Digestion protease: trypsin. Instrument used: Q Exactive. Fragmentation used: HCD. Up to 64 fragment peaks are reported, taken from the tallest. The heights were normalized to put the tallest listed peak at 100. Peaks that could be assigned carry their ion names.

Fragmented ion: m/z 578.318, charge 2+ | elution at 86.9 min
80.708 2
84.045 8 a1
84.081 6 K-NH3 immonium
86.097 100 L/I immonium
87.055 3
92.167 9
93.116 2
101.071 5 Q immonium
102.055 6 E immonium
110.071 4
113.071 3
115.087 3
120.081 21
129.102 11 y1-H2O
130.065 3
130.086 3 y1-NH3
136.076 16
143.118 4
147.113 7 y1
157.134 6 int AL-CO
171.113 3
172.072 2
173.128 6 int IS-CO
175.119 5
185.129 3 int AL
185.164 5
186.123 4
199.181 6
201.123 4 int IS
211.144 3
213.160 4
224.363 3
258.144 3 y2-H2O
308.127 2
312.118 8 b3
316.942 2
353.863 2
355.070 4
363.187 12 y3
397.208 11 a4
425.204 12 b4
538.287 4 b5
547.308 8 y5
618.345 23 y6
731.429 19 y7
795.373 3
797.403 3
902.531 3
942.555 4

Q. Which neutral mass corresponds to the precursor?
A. In daltons, 1154.621, from (m/z − 1.00728) × 2.

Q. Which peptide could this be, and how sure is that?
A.
  [Gln->pyro-Glu]-QEALLAAISEK	0.99

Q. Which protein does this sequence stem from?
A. ERC protein 2 (Erc2, Q6PH08), residues 856 to 866 (not unique: other genes encoding it, 1).

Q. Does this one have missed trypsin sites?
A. It has none.